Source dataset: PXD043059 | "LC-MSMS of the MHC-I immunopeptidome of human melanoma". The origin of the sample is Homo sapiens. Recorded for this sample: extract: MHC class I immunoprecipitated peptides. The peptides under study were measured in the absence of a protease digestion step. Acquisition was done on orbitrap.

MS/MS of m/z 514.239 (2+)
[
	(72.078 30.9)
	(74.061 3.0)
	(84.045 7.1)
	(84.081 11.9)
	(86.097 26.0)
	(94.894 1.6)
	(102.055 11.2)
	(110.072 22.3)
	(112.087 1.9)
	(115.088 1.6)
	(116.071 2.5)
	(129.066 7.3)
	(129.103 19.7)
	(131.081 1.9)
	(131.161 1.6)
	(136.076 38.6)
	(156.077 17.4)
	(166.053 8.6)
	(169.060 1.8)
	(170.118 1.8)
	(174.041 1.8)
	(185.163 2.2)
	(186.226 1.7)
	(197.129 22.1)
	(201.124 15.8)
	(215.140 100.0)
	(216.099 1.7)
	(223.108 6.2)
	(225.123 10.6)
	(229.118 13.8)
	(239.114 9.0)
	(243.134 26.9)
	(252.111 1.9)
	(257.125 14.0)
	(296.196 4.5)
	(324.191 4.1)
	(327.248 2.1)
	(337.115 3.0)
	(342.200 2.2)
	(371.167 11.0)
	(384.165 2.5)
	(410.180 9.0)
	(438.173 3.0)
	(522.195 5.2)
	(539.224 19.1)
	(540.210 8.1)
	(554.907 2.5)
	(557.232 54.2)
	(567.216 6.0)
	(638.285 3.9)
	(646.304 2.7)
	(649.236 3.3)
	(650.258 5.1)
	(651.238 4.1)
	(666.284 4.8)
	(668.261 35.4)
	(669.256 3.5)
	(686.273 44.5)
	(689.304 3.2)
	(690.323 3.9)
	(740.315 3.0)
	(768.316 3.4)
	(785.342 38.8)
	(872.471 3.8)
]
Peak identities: y2 +HT = 257.125; y3 +N = 371.167; y5 +GE = 557.232; y6 +E = 686.273; y7 +V = 785.342; b2 +EI = 243.134; b3 +V = 342.200; y2-H2O = 239.114; y5-H2O = 539.224; y5-NH3 = 540.210; y6-H2O = 668.261; y7-NH3 = 768.316; y7-H2O++ = 384.165; b2-H2O = 225.123; b3-H2O = 324.191; a1 = 102.055; a2 = 215.140; internal-VE-CO = 201.124; internal-VE = 229.118; internal-NH = 252.111; internal-GENH = 438.173; immonium T = 74.061; immonium E-H2O = 84.045; immonium L/I = 86.097; immonium H = 110.072
Best candidate: EIVEGENHT - firm, 99%
PTMs: none
Matched intensity: 65%
Backbone bonds with an ion: 5 of 8
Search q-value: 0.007
Residues the ladder does not order: E1-I2, G5-E6, H8-T9